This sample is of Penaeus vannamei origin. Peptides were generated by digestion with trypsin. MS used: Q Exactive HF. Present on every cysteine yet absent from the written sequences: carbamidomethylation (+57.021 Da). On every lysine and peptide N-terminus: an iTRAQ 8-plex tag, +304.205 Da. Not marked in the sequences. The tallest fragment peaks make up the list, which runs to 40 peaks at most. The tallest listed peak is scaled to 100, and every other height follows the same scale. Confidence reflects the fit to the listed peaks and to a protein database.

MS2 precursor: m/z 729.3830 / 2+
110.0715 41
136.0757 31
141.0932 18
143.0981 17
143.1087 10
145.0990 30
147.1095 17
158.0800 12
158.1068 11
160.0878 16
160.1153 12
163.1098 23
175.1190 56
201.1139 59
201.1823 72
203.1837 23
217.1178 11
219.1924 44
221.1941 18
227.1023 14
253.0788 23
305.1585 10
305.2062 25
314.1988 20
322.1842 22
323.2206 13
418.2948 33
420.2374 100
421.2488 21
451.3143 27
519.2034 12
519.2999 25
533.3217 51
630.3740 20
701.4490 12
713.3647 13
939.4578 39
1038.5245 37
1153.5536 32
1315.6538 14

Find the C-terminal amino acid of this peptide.
R (arginine).

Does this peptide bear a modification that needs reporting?
No, there is none to report.

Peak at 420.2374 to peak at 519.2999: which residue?
Between the peaks lies a gap of 99.0625, matching valine (V), for which the residue mass is 99.0684.

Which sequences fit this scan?
DVPEYEVFR, probability 99%

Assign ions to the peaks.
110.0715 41 unknown
136.0757 31 immonium Y
141.0932 18 unknown
143.0981 17 unknown
143.1087 10 unknown
145.0990 30 unknown
147.1095 17 unknown
158.0800 12 unknown
158.1068 11 unknown
160.0878 16 unknown
160.1153 12 unknown
163.1098 23 unknown
175.1190 56 y1
201.1139 59 unknown
201.1823 72 unknown
203.1837 23 unknown
217.1178 11 unknown
219.1924 44 unknown
221.1941 18 unknown
227.1023 14 unknown
253.0788 23 unknown
305.1585 10 y2-NH3
305.2062 25 unknown
314.1988 20 unknown
322.1842 22 y2
323.2206 13 unknown
418.2948 33 unknown
420.2374 100 b1
421.2488 21 y3
451.3143 27 unknown
519.2034 12 int. PEYE
519.2999 25 b2
533.3217 51 unknown
630.3740 20 unknown
701.4490 12 unknown
713.3647 13 y5
939.4578 39 y7
1038.5245 37 y8
1153.5536 32 unknown
1315.6538 14 unknown